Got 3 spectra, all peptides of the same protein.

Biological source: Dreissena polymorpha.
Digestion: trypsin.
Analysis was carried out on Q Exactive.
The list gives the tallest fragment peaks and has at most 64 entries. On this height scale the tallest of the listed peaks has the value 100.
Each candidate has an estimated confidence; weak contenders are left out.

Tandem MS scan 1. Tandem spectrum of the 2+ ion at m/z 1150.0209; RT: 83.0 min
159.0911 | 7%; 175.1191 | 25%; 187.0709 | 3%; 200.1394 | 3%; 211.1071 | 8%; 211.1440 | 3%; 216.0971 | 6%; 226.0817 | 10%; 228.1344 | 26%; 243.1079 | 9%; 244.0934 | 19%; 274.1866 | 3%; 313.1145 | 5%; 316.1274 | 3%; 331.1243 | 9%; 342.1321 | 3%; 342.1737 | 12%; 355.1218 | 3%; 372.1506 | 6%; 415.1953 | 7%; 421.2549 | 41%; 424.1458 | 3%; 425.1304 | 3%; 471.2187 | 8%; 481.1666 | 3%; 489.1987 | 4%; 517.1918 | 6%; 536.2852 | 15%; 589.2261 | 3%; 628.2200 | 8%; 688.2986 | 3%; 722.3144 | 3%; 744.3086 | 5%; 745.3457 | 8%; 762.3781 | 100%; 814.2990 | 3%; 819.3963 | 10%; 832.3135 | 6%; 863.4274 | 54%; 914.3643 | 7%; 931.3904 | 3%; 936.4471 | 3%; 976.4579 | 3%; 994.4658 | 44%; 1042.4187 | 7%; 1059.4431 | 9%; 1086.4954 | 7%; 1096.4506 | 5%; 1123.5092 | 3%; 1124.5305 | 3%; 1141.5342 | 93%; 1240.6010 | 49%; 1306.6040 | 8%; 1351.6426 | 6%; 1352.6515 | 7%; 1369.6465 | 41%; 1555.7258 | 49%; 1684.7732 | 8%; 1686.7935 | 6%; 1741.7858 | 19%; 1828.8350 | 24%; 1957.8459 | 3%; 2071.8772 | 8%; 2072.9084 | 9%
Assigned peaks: 175.1191 y1, 274.1866 y2, 421.2549 y3, 536.2852 y4, 762.3781 y6, 863.4274 y7, 994.4658 y8, 1141.5342 y9, 1240.6010 y10, 1369.6465 y11, 1555.7258 y12, 1684.7732 y13, 1741.7858 y14, 1828.8350 y15, 1957.8459 y16, 228.1344 b2, 342.1737 b3, 471.2187 b4, 744.3086 b7, 1059.4431 b9, 745.3457 y6-17, 976.4579 y8-18, 1351.6426 y11-18, 211.1071 b2-17, 1042.4187 b9-17, 200.1394 a2, 187.0709 internal GE, 216.0971 internal NE-28, 226.0817 internal NE-18, 243.1079 internal QN, 244.0934 internal NE, 313.1145 internal NES-18, 316.1274 internal EW, 331.1243 internal NES, 342.1321 internal PED, 372.1506 internal QNE, 415.1953 internal WEV, 489.1987 internal PEDF, 159.0911 immonium W, 1352.6515 y11-18 isotope
Suggested sequence: VQNESGEWEVFMTPEDFVR (prob. 0.99)

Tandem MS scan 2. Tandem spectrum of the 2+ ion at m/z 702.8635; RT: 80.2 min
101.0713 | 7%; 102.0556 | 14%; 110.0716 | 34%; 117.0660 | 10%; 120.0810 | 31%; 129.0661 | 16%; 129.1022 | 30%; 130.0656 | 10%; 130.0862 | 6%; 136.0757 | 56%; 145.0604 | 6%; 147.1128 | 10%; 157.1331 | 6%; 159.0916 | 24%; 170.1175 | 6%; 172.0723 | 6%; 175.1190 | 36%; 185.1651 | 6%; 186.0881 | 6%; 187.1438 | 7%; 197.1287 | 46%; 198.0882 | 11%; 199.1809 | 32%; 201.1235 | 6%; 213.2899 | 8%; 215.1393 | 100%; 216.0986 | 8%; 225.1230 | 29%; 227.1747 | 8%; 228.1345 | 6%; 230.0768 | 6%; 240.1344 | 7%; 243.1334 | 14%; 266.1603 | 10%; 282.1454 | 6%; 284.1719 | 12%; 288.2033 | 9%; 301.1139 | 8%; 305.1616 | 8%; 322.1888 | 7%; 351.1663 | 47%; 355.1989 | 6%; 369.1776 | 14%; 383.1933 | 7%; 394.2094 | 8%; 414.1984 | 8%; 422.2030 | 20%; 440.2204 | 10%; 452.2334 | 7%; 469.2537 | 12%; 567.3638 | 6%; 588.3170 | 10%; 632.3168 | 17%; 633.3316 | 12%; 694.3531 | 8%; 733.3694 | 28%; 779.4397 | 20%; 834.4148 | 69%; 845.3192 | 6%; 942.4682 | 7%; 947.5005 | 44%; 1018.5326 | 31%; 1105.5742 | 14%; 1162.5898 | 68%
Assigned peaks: 175.1190 y1, 322.1888 y2, 469.2537 y3, 632.3168 y4, 733.3694 y5, 834.4148 y6, 947.5005 y7, 1018.5326 y8, 1105.5742 y9, 1162.5898 y10, 243.1334 b2, 305.1616 y2-17, 452.2334 y3-17, 225.1230 b2-18, 282.1454 b3-18, 369.1776 b4-18, 440.2204 b5-18, 102.0556 a1, 215.1393 a2, 694.3531 prec-17^2, 117.0660 internal GS-28, 145.0604 internal GS, 198.0882 internal GSA-18, 216.0986 internal GSA, 120.0810 immonium F, 136.0757 immonium Y
Suggested sequence: EIGSALTTYFFR (prob. 0.99)

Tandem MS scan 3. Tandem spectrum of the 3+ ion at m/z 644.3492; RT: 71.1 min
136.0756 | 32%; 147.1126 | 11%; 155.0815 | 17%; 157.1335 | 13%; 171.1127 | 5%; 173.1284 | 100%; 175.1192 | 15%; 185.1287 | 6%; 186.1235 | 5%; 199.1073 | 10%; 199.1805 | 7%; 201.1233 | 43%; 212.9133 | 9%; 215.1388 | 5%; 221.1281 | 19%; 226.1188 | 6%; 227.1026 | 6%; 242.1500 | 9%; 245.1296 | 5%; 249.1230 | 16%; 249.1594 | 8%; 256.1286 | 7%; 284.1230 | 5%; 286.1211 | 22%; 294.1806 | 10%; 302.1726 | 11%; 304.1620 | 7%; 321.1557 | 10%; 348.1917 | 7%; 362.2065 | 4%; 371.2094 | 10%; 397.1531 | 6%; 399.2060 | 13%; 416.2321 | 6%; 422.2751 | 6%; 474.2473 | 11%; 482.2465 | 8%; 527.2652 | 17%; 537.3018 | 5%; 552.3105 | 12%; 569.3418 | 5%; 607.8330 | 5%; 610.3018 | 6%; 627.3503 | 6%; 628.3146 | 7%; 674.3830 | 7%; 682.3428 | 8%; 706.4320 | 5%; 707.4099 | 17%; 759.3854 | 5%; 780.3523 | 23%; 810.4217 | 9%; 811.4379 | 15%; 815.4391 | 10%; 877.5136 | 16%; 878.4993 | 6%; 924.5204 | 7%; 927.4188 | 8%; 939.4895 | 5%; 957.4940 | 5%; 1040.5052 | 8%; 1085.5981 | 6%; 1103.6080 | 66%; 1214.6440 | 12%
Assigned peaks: 147.1126 y1, 294.1806 y2, 422.2751 y3, 537.3018 y4, 707.4099 y6, 877.5136 y8, 1103.6080 y10, 552.3105 y10^2, 815.4391 y15^2, 201.1233 b2, 302.1726 b3, 1085.5981 y10-18, 1214.6440 y11-17, 810.4217 b8-18, 173.1284 a2, 155.0815 internal PG, 171.1127 internal GL, 199.1073 internal TP, 215.1388 internal IT, 226.1188 internal QP, 227.1026 internal PE, 242.1500 internal LQ, 245.1296 internal ML, 256.1286 internal TPG, 284.1230 internal PEG, 286.1211 internal PGM, 399.2060 internal PGML, 527.2652 internal PGMLQ
Suggested sequence: SITPGMLQPEGLGLDKFK (prob. 0.99)

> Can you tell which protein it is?
EF-hand domain-containing protein (DPMN_027016, A0A9D4LSB1).

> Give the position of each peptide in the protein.
VQNESGEWEVFMTPEDFVR (193-211), SITPGMLQPEGLGLDKFK (212-229), EIGSALTTYFFR (323-334).

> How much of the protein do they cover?
A total of 49 of 431 residues (11%).